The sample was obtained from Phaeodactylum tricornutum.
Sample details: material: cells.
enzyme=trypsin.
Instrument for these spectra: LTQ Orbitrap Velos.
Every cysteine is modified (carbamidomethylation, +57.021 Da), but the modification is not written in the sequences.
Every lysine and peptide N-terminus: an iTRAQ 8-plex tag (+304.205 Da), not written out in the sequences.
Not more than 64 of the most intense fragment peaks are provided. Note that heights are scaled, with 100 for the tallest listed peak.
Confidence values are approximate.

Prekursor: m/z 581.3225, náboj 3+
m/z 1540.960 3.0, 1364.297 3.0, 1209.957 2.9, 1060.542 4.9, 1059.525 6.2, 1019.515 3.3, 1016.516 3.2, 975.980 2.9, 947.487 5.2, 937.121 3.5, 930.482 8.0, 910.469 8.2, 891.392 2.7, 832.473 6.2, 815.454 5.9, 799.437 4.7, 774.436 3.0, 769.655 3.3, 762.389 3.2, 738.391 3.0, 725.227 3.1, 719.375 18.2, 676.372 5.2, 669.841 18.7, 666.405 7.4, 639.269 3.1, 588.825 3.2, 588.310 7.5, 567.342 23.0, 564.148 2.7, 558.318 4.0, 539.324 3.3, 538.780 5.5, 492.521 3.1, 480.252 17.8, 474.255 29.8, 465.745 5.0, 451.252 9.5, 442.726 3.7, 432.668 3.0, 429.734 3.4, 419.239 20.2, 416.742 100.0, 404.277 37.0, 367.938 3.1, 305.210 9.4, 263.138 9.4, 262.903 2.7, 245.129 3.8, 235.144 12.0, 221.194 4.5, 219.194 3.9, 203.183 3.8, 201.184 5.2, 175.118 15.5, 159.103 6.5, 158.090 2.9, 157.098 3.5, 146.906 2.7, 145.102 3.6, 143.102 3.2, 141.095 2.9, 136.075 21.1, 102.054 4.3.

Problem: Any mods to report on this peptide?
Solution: No.

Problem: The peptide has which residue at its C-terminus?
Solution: Arginine, written R.

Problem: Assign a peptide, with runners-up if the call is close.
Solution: VYVEDGSLRPFR
Confidence: firm, 99%

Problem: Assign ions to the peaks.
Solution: 102.054 is imm E, 136.075 is imm Y, 158.090 is y1-NH3, 175.118 is y1, 235.144 is internal YV-CO, 245.129 is internal PF, 263.138 is internal YV, 305.210 is tag ion, 404.277 is b1, 416.742 is y7++, 419.239 is y3, 465.745 is y8-NH3++, 474.255 is y8++, 538.780 is y9++, 558.318 is y4-NH3, 567.342 is b2, 588.310 is y10++, 666.405 is b3, 669.841 is y11++, 815.454 is y7-NH3, 832.473 is y7, 910.469 is b5, 930.482 is y8-NH3, 1059.525 is y9-NH3